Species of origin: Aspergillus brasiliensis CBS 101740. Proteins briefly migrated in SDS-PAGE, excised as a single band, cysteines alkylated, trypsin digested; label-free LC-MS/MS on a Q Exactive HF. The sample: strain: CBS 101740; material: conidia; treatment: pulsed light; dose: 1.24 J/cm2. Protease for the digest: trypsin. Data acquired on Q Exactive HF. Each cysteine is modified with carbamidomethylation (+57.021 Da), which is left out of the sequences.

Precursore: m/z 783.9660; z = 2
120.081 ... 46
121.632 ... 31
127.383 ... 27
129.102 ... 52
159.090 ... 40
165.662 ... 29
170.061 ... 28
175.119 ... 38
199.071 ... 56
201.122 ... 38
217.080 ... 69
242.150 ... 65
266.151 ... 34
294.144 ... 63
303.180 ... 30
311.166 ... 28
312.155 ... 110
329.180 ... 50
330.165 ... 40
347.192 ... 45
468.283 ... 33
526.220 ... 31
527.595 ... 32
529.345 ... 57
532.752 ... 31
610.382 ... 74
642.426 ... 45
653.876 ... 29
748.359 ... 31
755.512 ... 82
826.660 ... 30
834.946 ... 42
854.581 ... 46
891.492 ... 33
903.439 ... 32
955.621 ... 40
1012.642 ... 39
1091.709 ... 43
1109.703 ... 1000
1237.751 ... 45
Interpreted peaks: y(1) 175.119, b(2)-H2O 199.071, internal SL 201.122, b(2) 217.080, internal LQ 242.150, y(3) 303.180, b(3)-H2O 312.155, internal SLQ 329.180, b(3) 330.165, internal PGTVL 468.283, y(5) 529.345, y(12)-H2O 2+ 610.382, y(6) 642.426, y(7) 755.512, y(8) 854.581, y(9) 955.621, y(10) 1012.642, y(11)-H2O 1091.709, y(11) 1109.703, y(12) 1237.751
Ranking:
  ESLQPGTVLILLAGR, 99%
Precursor error: +2.1 ppm
Protein: 60S ribosomal protein L6 (ASPBRDRAFT_64478, A0A1L9UQ94)
Residues: 52-66
Precursor neutral mass: 1565.917 Da
Order not shown by the fragments: E1-S2, A13-G14